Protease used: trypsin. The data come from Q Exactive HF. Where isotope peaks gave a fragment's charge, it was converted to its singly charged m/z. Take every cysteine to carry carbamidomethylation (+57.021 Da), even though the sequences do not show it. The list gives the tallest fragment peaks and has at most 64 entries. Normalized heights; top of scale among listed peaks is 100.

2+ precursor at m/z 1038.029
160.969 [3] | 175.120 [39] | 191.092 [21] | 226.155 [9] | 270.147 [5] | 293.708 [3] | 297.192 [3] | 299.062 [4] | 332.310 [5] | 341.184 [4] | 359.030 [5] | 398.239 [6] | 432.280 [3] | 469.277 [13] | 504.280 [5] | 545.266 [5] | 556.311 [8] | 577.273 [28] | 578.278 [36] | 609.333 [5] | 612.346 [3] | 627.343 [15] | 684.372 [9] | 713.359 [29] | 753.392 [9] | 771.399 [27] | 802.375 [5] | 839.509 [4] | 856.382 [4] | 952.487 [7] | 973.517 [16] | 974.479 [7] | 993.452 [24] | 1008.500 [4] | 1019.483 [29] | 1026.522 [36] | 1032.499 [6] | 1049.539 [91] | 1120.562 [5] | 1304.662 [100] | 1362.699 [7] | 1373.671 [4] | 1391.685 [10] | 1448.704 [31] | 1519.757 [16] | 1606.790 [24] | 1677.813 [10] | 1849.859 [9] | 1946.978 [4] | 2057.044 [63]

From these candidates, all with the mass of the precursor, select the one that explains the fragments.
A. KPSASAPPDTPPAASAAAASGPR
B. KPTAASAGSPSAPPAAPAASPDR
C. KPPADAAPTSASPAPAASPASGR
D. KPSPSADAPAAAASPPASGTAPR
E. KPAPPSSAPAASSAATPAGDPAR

B, sequence KPTAASAGSPSAPPAAPAASPDR. How many b and y ions match? 6 for A, 22 for B, 3 for C, 3 for D and 4 for E.

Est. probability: 99%
Peak labels:
- y14, 1304.662
- y11, 1049.539
- y1, 175.120
- b12, 1026.522
- y16, 1448.704
- y7, 713.359
- b9, 771.399
- y18, 1606.790
- y17, 1519.757
- b7, 627.343
- b5, 469.277
- y19, 1677.813
- y15, 1391.685
- b2, 226.155
- b9-H2O, 753.392
- b8, 684.372
- b6, 556.311
- b16, 1362.699
- y10, 952.487
- y11-NH3, 1032.499
- b4, 398.239
- b7-H2O, 609.333
- y5, 545.266
- y12, 1120.562
- int. PTA, 270.147
- y15-H2O, 1373.671
- b12-H2O, 1008.500
- y22, 1946.978
- int. PTAA, 341.184